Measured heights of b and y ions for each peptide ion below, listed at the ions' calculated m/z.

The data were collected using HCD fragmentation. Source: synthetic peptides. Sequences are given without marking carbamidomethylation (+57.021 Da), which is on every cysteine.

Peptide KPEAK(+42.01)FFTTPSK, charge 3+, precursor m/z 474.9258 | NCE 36
147.113,18 "y1"
166.102,1 "y3²⁺"
226.155,12 "b2"
234.145,24 "y2"
267.150,6 "y5²⁺"
298.674,6 "b5²⁺"
331.198,100 "y3"
355.198,5 "b3"
426.235,14 "b4"
432.245,20 "y4"
533.293,22 "y5"
596.340,46 "b5"
680.361,17 "y6"
743.409,29 "b6"
827.430,5 "y7"
890.477,2 "b7"

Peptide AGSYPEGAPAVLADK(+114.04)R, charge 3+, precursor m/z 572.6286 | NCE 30
129.066,5 "b2"
175.119,4 "y1"
216.098,16 "b3"
302.164,4 "y4²⁺"
358.706,13 "y5²⁺"
379.161,5 "b4"
408.240,3 "y6²⁺"
417.257,36 "y2"
492.285,26 "y8²⁺"
527.804,3 "y9²⁺"
532.284,30 "y3"
556.315,1 "y10²⁺"
603.321,80 "y4"
605.257,2 "b6"
620.836,3 "y11²⁺"
662.278,3 "b7"
669.362,100 "y12²⁺"
716.405,66 "y5"
733.315,13 "b8"
750.894,5 "y13²⁺"
815.473,16 "y6"
886.510,7 "y7"
901.405,21 "b10"
983.563,69 "y8"
1000.473,16 "b11"
1054.600,4 "y9"
1111.622,12 "y10"
1240.664,3 "y11"

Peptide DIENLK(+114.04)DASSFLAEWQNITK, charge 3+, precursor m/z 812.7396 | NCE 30
147.113,11 "y1"
229.118,20 "b2"
248.160,26 "y2"
358.161,11 "b3"
361.245,6 "y3"
395.216,4 "y6²⁺"
472.204,16 "b4"
475.287,28 "y4"
550.765,4 "b9²⁺"
551.798,4 "y9²⁺"
585.288,23 "b5"
594.281,2 "b10²⁺"
603.346,22 "y5"
667.815,2 "b11²⁺"
724.357,4 "b12²⁺"
789.425,66 "y6"
827.426,8 "b6"
918.468,60 "y7"
926.465,8 "y15²⁺"
942.453,5 "b7"
983.007,2 "y16²⁺"
989.505,100 "y8"
1013.490,7 "b8"
1040.029,4 "y17²⁺"
1100.522,4 "b9"
1102.589,29 "y9"
1187.554,9 "b10"
1249.658,6 "y10"
1334.622,10 "b11"
1336.690,5 "y11"

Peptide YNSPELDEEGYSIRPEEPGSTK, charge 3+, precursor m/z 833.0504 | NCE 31
147.113,21 "y1"
248.160,20 "y2"
278.114,100 "b2"
335.193,6 "y3"
365.146,22 "b3"
489.267,77 "y5"
600.815,10 "y11²⁺"
618.309,6 "y6"
682.346,6 "y12²⁺"
710.857,27 "y13²⁺"
775.378,29 "y14²⁺"
839.900,48 "y15²⁺"
844.405,19 "y8"
897.413,62 "y16²⁺"
953.955,71 "y17²⁺"
1000.506,14 "y9"
1018.476,34 "y18²⁺"
1067.003,82 "y19²⁺"
1110.519,39 "y20²⁺"
1167.540,7 "y21²⁺"
1200.622,13 "y11"
1363.685,5 "y12"
1420.707,17 "y13"
1549.749,10 "y14"
1678.792,7 "y15"
1793.819,5 "y16"

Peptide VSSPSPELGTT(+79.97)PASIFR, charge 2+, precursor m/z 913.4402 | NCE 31
175.119,14 "y1"
187.108,4 "b2"
274.140,3 "b3"
322.187,15 "y2"
435.271,7 "y3"
458.225,4 "b5"
522.303,11 "y4"
571.784,4 "y10²⁺"
684.320,3 "b7"
684.832,48 "y12²⁺"
690.393,100 "y6"
728.348,8 "y13²⁺"
776.874,17 "y14²⁺"
820.390,9 "y15²⁺"
972.455,4 "y8"
1029.476,39 "y9"
1142.561,20 "y10"
1368.656,27 "y12"
1455.688,8 "y13"
1552.741,4 "y14"

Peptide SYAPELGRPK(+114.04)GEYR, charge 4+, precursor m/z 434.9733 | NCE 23
251.103,30 "b2"
322.140,11 "b3"
338.182,6 "y2"
397.219,10 "y9³⁺"
419.193,4 "b4"
472.585,100 "y11³⁺"
496.264,74 "y12³⁺"
510.273,5 "y7²⁺"
538.783,69 "y8²⁺"
548.235,10 "b5"
595.325,46 "y9²⁺"
659.847,33 "y10²⁺"
700.352,4 "b12²⁺"
708.373,8 "y11²⁺"

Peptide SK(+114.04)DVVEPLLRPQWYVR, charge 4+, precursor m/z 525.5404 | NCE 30
175.119,9 "y1"
274.187,1 "y2"
312.169,1 "y4²⁺"
330.177,3 "b2"
424.724,2 "y6²⁺"
437.251,2 "y3"
443.259,10 "y10³⁺"
445.204,5 "b3"
502.775,7 "y7²⁺"
544.273,16 "b4"
559.317,27 "y8²⁺"
615.859,26 "y9²⁺"
623.330,3 "y4"
643.341,13 "b5"
664.385,100 "y10²⁺"
728.907,8 "y11²⁺"
751.389,11 "y5"
772.384,3 "b6"
778.441,2 "y12²⁺"
848.441,7 "y6"

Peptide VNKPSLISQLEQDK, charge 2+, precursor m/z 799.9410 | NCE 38
147.113,20 "y1"
214.119,24 "b2"
262.140,24 "y2"
342.214,5 "b3"
390.198,26 "y3"
439.266,5 "b4"
519.241,36 "y4"
526.298,4 "b5"
629.338,4 "y11²⁺"
632.325,42 "y5"
639.382,4 "b6"
693.385,8 "y12²⁺"
752.466,4 "b7"
760.384,13 "y6"
839.499,3 "b8"
847.416,84 "y7"
960.500,34 "y8"
1073.584,17 "y9"
1160.616,25 "y10"
1209.684,3 "b11"
1257.668,100 "y11"
1385.763,3 "y12"

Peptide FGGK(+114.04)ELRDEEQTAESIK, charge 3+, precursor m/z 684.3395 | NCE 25
147.113,12 "y1"
205.097,14 "b2"
260.197,5 "y2"
262.119,3 "b3"
347.229,10 "y3"
451.746,9 "b7²⁺"
476.271,5 "y4"
504.257,11 "b4"
509.259,7 "b8²⁺"
547.309,9 "y5"
573.781,17 "b9²⁺"
633.299,12 "b5"
638.302,27 "b10²⁺"
648.356,20 "y6"
653.318,22 "y11²⁺"
702.331,18 "b11²⁺"
709.860,44 "y12²⁺"
746.383,5 "b6"
752.855,10 "b12²⁺"
774.381,47 "y13²⁺"
776.415,13 "y7"
788.374,9 "b13²⁺"
852.895,14 "b14²⁺"
895.450,22 "y14²⁺"
896.411,12 "b15²⁺"
905.457,14 "y8"
923.961,56 "y15²⁺"
952.471,100 "y16²⁺"
952.953,75 "b16²⁺"
1034.500,4 "y9"
1146.554,3 "b9"
1149.527,6 "y10"
1275.596,3 "b10"

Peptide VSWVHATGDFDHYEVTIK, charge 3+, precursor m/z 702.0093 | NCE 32
147.113,78 "y1"
187.108,17 "b2"
260.197,32 "y2"
361.245,31 "y3"
373.187,40 "b3"
391.203,1 "b7²⁺"
445.243,33 "y7²⁺"
460.313,17 "y4"
472.255,13 "b4"
477.227,1 "b9²⁺"
502.756,6 "y8²⁺"
576.290,26 "y9²⁺"
589.356,15 "y5"
609.314,21 "b5"
633.804,4 "y10²⁺"
662.314,17 "y11²⁺"
676.805,16 "b12²⁺"
680.352,15 "b6"
712.838,31 "y12²⁺"
748.357,63 "y13²⁺"
752.419,40 "y6"
758.336,11 "b13²⁺"
781.399,5 "b7"
816.886,100 "y14²⁺"
822.857,37 "b14²⁺"
866.420,20 "y15²⁺"
872.392,14 "b15²⁺"
889.478,18 "y7"
922.916,7 "b16²⁺"
953.448,12 "b9"
959.460,6 "y16²⁺"
1002.976,6 "y17²⁺"
1004.505,8 "y8"
1100.516,2 "b10"
1151.573,6 "y9"
1215.543,18 "b11"
1323.622,9 "y11"
1424.669,17 "y12"
1495.706,12 "y13"

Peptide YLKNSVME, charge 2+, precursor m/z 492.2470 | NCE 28
148.060,81 "y1"
277.155,19 "b2"
279.101,100 "y2"
418.720,5 "b7²⁺"
519.293,6 "b4"
606.325,19 "b5"
705.393,74 "b6"
707.339,78 "y6"
820.423,27 "y7"
836.433,21 "b7"

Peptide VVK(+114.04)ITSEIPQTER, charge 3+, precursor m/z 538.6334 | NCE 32
175.119,7 "y1"
199.144,6 "b2"
304.162,2 "y2"
315.664,73 "y5²⁺"
372.206,2 "y6²⁺"
405.209,13 "y3"
436.248,1 "b7²⁺"
441.282,4 "b3"
533.268,14 "y4"
554.366,3 "b4"
630.321,100 "y5"
655.414,1 "b5"
742.446,1 "b6"
743.405,3 "y6"
871.488,12 "b7"
959.479,2 "y8"
984.572,1 "b8"
1060.527,3 "y9"